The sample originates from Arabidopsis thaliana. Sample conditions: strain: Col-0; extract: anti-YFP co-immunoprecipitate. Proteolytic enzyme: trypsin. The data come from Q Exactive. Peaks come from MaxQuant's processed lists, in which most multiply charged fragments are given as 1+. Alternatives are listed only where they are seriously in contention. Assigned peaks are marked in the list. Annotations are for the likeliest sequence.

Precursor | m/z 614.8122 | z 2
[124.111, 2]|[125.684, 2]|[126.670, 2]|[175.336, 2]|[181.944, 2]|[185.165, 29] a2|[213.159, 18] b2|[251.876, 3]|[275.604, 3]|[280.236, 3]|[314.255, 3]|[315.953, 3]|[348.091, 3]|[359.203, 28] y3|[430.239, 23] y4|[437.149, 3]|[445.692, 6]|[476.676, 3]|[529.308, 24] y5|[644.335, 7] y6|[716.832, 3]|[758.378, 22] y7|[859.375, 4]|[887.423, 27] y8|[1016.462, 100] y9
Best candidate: IVEENDVAPSR
Estimated probability: 99%
Modified residues: none
Matched intensity: 86%
Cleavages seen: 7 of 10
Measured neutral mass: 1227.610 Da
Order taken from the database: I1-V2, P9-R11